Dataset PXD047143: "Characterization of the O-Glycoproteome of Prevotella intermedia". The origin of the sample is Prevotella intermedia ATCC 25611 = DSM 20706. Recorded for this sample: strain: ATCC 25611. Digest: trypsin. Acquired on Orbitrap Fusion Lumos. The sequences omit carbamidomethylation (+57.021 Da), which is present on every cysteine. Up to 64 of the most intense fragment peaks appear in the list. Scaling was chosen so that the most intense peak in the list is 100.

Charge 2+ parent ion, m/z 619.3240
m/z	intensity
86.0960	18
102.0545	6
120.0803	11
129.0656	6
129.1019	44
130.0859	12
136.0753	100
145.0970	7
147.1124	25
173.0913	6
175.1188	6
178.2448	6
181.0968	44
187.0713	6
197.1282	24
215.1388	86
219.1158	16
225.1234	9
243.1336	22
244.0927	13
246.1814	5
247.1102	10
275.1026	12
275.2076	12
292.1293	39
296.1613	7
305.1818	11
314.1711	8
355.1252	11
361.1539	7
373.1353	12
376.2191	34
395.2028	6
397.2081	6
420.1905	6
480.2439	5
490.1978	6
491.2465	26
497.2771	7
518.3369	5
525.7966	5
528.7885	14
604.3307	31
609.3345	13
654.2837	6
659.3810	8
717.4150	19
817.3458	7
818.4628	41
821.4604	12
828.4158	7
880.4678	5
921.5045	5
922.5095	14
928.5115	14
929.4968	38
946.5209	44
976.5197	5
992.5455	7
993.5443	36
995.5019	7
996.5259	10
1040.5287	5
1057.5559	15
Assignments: imm(L/I) 86.10, internal AG 129.07, y(1)-H2O 129.10, y(1)-NH3 130.09, imm(Y) 136.08, y(1) 147.11, internal DA 187.07, internal TL-H2O 197.13, internal TL 215.14, internal DAG 244.09, b(2)-NH3 275.10, b(2) 292.13, y(3) 305.18, y(4) 376.22, b(3) 420.19, y(5) 491.25, y(10)-H2O 2+ 528.79, y(6) 604.33, y(7) 717.42, y(8) 818.46, y(9)-H2O 928.51, y(9)-NH3 929.50, y(9) 946.52, y(10)-NH3 1057.56
Leading candidate: YQQTLIDAGTK
Reliability: almost certain, 99%
Lower-ranked matches: none in contention
Modified residues: none
Molecular formula: C54H88N14O19
Cleavages seen: 8 of 10
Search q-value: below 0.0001
Protein: Probable nicotinate-nucleotide pyrophosphorylase [carboxylating] (nadC, A0A425VT43)
Location: 118-128
Precursor neutral mass: 1236.633 Da
Order taken from the database: Y1-Q2, G9-T10